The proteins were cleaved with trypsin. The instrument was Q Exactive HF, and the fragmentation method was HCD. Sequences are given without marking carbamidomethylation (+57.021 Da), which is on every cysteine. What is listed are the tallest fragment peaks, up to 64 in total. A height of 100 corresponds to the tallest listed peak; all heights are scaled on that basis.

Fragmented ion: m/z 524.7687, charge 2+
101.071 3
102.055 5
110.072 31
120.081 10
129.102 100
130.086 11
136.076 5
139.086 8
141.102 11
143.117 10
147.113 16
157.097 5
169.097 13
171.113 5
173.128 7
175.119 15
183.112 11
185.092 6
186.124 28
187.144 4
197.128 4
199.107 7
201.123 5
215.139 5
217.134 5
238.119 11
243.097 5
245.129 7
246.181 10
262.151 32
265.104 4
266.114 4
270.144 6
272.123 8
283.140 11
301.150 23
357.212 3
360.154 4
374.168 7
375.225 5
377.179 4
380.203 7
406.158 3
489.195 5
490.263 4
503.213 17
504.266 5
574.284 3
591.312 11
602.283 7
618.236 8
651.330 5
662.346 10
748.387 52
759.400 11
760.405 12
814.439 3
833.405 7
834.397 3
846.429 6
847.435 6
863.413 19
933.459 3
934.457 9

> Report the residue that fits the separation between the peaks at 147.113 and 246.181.
Delta = 99.068; match: valine (V) (residue mass 99.068).

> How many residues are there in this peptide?
9 residues long.

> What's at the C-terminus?
K = lysine.

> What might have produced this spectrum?
GKDPFEEVK
Conf.: almost certain

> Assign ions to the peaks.
102.055 immonium E, 120.081 immonium F, 129.102 y1-H2O, 130.086 y1-NH3, 147.113 y1, 169.097 b2-NH3, 186.124 b2, 246.181 y2, 283.140 b3-H2O, 301.150 b3, 357.212 y3-H2O, 360.154 internal DPF, 374.168 internal PFE, 375.225 y3, 406.158 internal FEE, 489.195 internal DPFE, 503.213 internal PFEE, 504.266 y4, 602.283 internal PFEEV, 651.330 y5, 748.387 y6, 863.413 y7

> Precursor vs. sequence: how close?
A theoretical m/z of 524.7691 puts the error at -0.8 ppm.

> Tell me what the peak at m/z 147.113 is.
Peak at m/z 147.113, assigned y1: the last residue (K), charge 1+.

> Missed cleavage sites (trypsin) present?
1: after K2.